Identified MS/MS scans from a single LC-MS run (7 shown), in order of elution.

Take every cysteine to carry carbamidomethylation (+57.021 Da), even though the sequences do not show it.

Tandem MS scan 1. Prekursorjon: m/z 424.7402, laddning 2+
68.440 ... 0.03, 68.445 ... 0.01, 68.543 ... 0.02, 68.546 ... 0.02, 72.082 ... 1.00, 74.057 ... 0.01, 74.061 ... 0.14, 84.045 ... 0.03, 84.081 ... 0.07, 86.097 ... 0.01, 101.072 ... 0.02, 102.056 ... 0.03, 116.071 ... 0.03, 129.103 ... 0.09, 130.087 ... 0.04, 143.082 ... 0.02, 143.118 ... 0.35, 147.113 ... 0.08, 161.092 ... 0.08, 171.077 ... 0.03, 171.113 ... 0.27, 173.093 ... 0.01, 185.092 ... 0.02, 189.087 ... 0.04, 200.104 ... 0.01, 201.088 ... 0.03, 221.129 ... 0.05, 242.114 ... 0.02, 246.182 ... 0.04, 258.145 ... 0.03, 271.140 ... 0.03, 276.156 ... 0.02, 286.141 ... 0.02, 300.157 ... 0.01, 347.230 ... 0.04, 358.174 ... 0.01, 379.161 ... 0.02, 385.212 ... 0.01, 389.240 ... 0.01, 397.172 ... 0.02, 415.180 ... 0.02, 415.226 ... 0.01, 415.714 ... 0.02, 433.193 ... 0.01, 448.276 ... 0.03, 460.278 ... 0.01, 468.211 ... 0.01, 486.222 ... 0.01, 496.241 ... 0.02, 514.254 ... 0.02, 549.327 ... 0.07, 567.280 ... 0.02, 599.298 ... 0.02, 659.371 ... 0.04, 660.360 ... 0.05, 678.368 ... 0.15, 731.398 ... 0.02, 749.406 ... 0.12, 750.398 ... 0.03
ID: VAETTTVK (very strong)
Fragment annotation: 72.082 V immonium, 74.061 T immonium, 84.045 E-H2O immonium, 84.081 K-NH3 immonium, 102.056 E immonium, 129.103 y1-H2O, 130.087 y1-NH3, 143.118 a2, 147.113 y1, 171.113 b2, 173.093 internal AE-CO, 201.088 internal AE, 246.182 y2, 300.157 b3, 347.230 y3, 433.193 internal ETTT, 448.276 y4, 549.327 y5, 660.360 y6-H2O, 678.368 y6, 731.398 y7-H2O, 749.406 y7

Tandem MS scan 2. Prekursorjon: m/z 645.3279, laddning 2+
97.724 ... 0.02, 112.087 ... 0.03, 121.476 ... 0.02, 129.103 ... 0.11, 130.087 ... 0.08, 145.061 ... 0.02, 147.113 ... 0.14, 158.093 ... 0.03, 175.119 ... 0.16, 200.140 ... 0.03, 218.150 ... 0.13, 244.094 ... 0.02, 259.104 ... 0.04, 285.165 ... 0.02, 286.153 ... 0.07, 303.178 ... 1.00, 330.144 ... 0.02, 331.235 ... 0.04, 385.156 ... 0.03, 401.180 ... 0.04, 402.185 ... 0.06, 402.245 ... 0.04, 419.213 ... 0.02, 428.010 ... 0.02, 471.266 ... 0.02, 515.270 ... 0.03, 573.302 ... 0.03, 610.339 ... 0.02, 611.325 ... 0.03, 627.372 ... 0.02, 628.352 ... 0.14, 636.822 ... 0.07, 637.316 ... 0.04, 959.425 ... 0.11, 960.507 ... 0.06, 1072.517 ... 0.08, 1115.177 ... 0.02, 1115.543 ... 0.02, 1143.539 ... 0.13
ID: SGNASQREELAK (very strong)
Fragment annotation: 112.087 R-NH3 immonium, 129.103 y1-H2O, 130.087 y1-NH3, 145.061 b2, 147.113 y1, 200.140 y2-H2O, 218.150 y2, 259.104 b3, 330.144 b4, 331.235 y3, 401.180 internal NASQ, 573.302 y10²⁺, 636.822 precursor-NH3²⁺, 959.425 b9, 960.507 y8, 1072.517 b10, 1115.543 a11, 1143.539 b11

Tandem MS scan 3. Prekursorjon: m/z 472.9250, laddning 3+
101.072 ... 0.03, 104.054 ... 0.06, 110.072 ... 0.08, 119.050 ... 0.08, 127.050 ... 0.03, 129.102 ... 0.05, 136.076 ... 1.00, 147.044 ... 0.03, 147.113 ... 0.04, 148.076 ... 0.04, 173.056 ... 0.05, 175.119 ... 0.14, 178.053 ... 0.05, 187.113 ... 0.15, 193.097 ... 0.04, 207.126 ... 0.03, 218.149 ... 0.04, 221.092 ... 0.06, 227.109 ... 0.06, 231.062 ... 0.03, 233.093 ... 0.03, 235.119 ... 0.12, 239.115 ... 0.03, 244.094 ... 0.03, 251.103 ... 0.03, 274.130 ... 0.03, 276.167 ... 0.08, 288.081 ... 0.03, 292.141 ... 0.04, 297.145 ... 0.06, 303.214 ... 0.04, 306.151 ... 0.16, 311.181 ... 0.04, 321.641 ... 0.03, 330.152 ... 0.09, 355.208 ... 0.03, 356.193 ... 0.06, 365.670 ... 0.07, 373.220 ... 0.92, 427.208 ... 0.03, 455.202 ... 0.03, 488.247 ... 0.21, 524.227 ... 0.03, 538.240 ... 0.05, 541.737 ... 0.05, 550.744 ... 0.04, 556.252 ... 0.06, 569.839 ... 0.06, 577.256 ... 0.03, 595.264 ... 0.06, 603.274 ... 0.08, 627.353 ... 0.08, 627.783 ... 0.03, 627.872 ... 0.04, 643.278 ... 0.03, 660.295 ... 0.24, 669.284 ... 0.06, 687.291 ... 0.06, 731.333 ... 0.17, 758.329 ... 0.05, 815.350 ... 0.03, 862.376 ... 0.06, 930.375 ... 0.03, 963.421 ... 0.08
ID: YDQVRQPNVVAK (strong)
Fragment annotation: 101.072 Q immonium, 129.102 y1-H2O, 136.076 Y immonium, 147.113 y1, 218.149 y2, 251.103 a2, 569.839 y10²⁺, 627.353 y11²⁺
Probable second peptide in the scan: YGPHTMAGDDPTR [z=3] - 175.119 y1, 221.092 b2, 276.167 y2, 373.220 y3, 455.202 b4, 488.247 y4, 556.252 b5, 603.274 y5, 660.295 y6, 687.291 b6, 731.333 y7, 758.329 b7, 815.350 b8, 862.376 y8, 930.375 b9, 963.421 y9

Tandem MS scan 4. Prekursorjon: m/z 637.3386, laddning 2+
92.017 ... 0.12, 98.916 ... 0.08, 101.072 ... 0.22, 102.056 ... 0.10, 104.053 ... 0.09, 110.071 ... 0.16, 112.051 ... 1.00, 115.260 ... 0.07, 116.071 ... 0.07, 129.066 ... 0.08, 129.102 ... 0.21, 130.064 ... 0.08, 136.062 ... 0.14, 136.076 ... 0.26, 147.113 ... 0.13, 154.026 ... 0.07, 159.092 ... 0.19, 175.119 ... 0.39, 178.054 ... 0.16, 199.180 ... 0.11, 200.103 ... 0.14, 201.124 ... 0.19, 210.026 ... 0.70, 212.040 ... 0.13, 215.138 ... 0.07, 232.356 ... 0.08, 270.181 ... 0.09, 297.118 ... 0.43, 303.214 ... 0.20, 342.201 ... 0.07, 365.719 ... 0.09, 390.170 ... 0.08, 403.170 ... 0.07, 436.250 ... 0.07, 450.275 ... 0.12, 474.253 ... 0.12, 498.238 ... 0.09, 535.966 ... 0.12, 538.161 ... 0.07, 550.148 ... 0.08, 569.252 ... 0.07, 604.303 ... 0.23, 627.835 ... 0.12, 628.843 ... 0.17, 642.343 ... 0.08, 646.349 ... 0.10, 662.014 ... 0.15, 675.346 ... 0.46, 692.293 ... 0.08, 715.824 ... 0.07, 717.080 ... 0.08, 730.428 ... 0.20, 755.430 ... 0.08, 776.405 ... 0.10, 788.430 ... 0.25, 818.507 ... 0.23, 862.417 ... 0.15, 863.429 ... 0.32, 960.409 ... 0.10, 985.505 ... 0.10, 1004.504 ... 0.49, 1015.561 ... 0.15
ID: LGVSELANVSER (strong)
Fragment annotation: 102.056 E immonium, 175.119 y1, 270.181 b3, 604.303 y5, 675.346 y6, 788.430 y7, 1004.504 y9

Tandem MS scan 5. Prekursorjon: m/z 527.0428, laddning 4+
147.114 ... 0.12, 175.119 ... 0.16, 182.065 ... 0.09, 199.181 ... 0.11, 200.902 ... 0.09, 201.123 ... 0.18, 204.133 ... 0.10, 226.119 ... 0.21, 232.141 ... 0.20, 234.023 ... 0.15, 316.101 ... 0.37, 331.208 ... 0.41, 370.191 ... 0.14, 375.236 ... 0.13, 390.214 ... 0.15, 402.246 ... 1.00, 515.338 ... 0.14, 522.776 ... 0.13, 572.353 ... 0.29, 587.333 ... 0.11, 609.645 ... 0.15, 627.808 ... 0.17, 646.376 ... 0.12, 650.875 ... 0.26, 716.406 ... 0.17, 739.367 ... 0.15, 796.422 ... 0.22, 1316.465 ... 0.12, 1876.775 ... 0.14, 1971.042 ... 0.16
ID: DKAAKPELAHTLNGSGLAVGR (strong)
Fragment annotation: 175.119 y1, 226.119 b2-H2O, 232.141 y2, 331.208 y3, 402.246 y4, 515.338 y5, 572.353 y6, 716.406 y8, 796.422 y16²⁺

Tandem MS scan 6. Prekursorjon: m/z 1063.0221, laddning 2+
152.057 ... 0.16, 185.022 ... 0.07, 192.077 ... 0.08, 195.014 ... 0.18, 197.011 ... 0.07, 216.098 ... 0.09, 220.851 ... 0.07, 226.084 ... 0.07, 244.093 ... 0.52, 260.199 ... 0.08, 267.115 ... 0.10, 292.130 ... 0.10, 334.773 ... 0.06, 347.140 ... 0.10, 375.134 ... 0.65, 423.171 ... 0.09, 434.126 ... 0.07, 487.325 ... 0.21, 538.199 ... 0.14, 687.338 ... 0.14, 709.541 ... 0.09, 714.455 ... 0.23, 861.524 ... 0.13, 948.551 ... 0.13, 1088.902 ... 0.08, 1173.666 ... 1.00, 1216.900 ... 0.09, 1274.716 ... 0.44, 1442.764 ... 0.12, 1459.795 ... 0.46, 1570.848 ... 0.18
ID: NEMYQGQTPQSFNINLLK (very strong)
Fragment annotation: 216.098 a2, 226.084 b2-H2O, 244.093 b2, 260.199 y2, 292.130 internal YQ, 347.140 a3, 375.134 b3, 423.171 internal MYQ, 487.325 y4, 538.199 b4, 714.455 y6, 861.524 y7, 948.551 y8, 1173.666 y10, 1274.716 y11, 1442.764 y13-NH3, 1459.795 y13, 1570.848 y14-NH3

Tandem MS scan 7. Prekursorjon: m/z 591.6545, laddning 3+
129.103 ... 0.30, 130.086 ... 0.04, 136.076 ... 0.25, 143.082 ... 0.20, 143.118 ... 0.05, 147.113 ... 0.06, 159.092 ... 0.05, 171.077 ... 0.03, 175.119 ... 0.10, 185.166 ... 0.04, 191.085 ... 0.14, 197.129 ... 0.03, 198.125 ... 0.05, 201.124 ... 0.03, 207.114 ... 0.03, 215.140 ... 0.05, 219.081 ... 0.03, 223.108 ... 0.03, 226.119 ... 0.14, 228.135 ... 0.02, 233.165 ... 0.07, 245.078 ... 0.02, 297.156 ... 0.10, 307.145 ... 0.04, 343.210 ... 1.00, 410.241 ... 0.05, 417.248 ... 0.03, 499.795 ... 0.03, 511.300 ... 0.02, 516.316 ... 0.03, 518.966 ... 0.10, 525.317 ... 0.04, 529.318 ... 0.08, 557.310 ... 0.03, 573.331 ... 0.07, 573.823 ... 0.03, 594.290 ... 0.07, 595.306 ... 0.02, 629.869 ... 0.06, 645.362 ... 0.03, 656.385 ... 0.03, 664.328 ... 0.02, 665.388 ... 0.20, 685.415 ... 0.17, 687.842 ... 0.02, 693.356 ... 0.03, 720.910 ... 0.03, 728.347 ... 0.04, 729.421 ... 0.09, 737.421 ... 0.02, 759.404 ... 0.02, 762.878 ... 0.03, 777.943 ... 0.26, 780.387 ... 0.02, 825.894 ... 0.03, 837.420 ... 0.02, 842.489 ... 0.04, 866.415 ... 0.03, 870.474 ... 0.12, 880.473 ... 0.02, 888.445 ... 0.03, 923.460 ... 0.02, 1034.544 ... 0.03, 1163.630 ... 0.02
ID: SMPQALFVVDPRKER (very strong)
Fragment annotation: 175.119 y1, 191.085 a2, 198.125 internal PQ-CO, 219.081 b2, 226.119 internal PQ, 297.156 internal PQA, 343.210 y5²⁺, 410.241 internal PQAL, 499.795 y8²⁺, 511.300 internal PRKE, 518.966 y13³⁺, 557.310 internal PQALF, 573.331 y9²⁺, 629.869 y10²⁺, 656.385 y11-H2O²⁺, 665.388 y11²⁺, 685.415 y5, 720.910 y12-NH3²⁺, 729.421 y12²⁺, 777.943 y13²⁺

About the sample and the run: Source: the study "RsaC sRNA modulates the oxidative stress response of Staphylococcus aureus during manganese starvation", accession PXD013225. Taxonomy: Staphylococcus aureus. Cytoplasmic protein extracts from cells grown 6 h, trypsin digestion, label-free spectral count nanoLC-MS/MS (TripleTOF 5600 or Q Exactive), in triplicate. Sample details: material: cytoplasmic proteins; method: label-free nanoLC-MS/MS. Enzyme: trypsin.